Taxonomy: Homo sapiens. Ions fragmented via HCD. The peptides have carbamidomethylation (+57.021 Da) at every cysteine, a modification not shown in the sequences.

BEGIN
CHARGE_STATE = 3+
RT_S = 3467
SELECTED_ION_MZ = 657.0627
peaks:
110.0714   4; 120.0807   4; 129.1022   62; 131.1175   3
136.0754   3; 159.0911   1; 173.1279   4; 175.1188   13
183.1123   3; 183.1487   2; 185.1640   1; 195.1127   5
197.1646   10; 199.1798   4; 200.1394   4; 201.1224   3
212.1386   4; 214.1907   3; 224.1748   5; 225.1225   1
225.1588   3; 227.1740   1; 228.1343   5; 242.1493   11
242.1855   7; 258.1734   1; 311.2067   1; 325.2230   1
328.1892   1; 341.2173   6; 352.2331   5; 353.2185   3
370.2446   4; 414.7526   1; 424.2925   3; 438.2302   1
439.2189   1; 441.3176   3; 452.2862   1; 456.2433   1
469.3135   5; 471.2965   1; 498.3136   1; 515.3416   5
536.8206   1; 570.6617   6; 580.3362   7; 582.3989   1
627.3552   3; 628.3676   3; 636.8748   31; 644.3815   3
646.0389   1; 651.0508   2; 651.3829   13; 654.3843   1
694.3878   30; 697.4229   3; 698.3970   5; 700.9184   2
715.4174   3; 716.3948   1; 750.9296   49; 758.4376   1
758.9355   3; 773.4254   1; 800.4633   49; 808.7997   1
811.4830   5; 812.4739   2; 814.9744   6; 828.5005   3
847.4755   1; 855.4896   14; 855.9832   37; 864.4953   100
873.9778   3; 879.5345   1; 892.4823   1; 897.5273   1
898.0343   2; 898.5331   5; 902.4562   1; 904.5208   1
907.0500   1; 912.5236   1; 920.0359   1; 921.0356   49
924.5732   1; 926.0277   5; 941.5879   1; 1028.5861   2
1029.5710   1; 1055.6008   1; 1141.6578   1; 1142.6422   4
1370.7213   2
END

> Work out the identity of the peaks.
175.1188: y1 | 515.3416: y4 | 258.1734: y4(2+) | 644.3815: y5 | 715.4174: y6 | 828.5005: y7 | 414.7526: y7(2+) | 941.5879: y8 | 471.2965: y8(2+) | 536.8206: y9(2+) | 580.3362: y10(2+) | 636.8748: y11(2+) | 694.3878: y12(2+) | 750.9296: y13(2+) | 800.4633: y14(2+) | 864.4953: y15(2+) | 921.0356: y16(2+) | 242.1855: b2 | 370.2446: b3 | 469.3135: b4 | 582.3989: b5 | 697.4229: b6 | 897.5273: b8 | 1028.5861: b9 | 1141.6578: b10 | 898.0343: b16(2+) | 498.3136: y4-17 | 627.3552: y5-17 | 698.3970: y6-17 | 811.4830: y7-17 | 1055.6008: y9-17 | 1142.6422: y10-17 | 628.3676: y11-17(2+) | 855.4896: y15-18(2+) | 855.9832: y15-17(2+) | 912.5236: y16-17(2+) | 224.1748: b2-18 | 225.1588: b2-17 | 352.2331: b3-18 | 353.2185: b3-17 | 452.2862: b4-17 | 879.5345: b8-18 | 654.3843: b12-18(2+) | 214.1907: a2 | 441.3176: a4 | 651.0508: prec-18(3+) | 651.3829: prec-17(3+) | 173.1279: internal-IS-28 | 183.1123: internal-IS-18 | 199.1798: internal-IL-28 | 200.1394: internal-QV-28 | 201.1224: internal-IS | 227.1740: internal-IL | 228.1343: internal-QV | 242.1493: internal-IQ | 341.2173: internal-IQV | 456.2433: internal-QVID | 898.5331: b16(2+) isotope

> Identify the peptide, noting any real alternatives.
- KIQVIDISMILAEAIRR (confidence 0.90)

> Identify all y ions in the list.
y1, y4, y5, y6, y7, y8, y9, y10, y11, y12, y13, y14, y15 and y16.